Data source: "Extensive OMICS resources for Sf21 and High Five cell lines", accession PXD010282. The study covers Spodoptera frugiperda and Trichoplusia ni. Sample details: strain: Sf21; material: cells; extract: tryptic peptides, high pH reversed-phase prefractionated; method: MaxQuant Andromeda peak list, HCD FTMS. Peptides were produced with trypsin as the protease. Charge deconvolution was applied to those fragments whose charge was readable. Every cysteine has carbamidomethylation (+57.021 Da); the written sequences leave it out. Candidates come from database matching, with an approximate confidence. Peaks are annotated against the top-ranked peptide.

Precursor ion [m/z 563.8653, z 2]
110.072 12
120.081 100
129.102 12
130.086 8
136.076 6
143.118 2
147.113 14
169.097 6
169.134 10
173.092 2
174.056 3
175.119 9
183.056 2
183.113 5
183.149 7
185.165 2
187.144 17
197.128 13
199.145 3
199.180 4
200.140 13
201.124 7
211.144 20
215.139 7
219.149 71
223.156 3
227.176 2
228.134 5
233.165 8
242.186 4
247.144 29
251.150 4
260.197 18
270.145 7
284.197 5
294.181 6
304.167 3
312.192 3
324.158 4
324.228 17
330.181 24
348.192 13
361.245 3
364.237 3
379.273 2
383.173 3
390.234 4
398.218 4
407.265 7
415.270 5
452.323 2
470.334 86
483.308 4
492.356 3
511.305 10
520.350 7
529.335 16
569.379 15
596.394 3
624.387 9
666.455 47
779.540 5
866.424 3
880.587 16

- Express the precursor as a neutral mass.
  That works out to 1125.716 Da: (m/z − 1.00728) × 2.

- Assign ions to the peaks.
  147.113,y1
260.197,y2
470.334,y4
666.455,y6
779.540,y7
880.587,y8
247.144,b2
348.192,b3
129.102,y1-H2O
130.086,y1-NH3
242.186,y2-H2O
452.323,y4-H2O
330.181,b3-H2O
219.149,a2
169.134,int(PV-CO)
183.113,int(VT-H2O)
183.149,int(LP-CO)
187.144,int(TL-CO)
197.128,int(PV)
199.180,int(LL-CO)
201.124,int(VT)
211.144,int(LP)
215.139,int(TL)
227.176,int(LL)
294.181,int(PVP)
312.192,int(TLP)
324.228,int(PLL)
407.265,int(LPVP)
520.350,int(PVPLL)
120.081,immonium F

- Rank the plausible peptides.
  FVTLPVPLLK (prob. 99%)

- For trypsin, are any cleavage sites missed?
  No.

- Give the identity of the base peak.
  The ion immonium F gives the peak at m/z 120.081; it corresponds to the immonium ion of phenylalanine.

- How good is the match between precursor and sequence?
  Since the calculated m/z is 563.8654, the error works out to -0.1 ppm.